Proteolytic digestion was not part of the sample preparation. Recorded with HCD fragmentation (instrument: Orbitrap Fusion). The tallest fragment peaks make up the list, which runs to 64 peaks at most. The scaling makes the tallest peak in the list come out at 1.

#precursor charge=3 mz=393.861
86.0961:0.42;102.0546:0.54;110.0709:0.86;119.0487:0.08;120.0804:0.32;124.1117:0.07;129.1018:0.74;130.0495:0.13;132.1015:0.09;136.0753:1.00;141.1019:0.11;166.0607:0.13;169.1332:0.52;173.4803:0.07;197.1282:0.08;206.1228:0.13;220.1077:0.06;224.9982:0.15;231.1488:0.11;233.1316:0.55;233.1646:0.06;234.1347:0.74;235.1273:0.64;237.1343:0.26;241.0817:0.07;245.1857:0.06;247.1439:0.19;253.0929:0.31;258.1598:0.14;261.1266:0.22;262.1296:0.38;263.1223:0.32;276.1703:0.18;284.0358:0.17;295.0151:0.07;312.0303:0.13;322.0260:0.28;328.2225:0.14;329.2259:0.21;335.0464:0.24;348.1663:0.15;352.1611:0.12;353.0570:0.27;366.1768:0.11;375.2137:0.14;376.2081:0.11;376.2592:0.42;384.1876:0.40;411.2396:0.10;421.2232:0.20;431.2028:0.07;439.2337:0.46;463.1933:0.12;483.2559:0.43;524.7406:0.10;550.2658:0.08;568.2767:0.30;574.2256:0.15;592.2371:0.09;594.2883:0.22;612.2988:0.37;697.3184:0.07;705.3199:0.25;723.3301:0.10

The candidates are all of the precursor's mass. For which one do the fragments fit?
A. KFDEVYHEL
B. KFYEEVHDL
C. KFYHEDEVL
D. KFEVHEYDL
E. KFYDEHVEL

The answer is KFYEEVHDL, option B.

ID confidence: almost certain, 99%
Identified fragments: L/I immonium 86.0961; E immonium 102.0546; H immonium 110.0709; F immonium 120.0804; y1 132.1015; Y immonium 136.0753; b2-H2O 258.1598; b2 276.1703; internal VHD 352.1611; y3-H2O 366.1768; y3 384.1876; a3 411.2396; b3-H2O 421.2232; b3 439.2337; y4 483.2559; b8++ 524.7406; b4-H2O 550.2658; b4 568.2767; y5-H2O 594.2883; y5 612.2988; b5 697.3184; y6-H2O 723.3301